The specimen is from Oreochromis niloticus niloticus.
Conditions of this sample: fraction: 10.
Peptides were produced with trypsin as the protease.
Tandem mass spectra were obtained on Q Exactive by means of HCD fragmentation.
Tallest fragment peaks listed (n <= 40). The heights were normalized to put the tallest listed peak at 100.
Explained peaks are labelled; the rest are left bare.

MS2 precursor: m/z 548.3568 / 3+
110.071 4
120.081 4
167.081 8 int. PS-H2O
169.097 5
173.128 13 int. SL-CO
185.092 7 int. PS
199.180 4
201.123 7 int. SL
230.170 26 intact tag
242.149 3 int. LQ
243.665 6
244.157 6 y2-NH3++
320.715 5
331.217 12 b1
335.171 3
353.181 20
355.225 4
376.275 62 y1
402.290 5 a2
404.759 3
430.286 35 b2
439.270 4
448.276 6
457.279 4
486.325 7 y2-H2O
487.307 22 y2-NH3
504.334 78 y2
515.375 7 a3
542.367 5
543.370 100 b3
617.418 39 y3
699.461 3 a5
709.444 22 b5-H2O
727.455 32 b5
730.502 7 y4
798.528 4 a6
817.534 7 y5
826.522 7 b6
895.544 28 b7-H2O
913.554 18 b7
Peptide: [TMT6plex]-TVLPSVSLLQK[TMT6plex], probability 99%
Mods: a TMT 6/10/11-plex tag on the N-terminus and a TMT 6/10/11-plex tag on K11 | Monoisotopic mass: 1642.0435 Da | Mass error: +3.1 ppm | Intensity explained: 88% | Cleavages seen: 9 of 10 | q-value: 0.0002 | Measured neutral mass: 1642.049 Da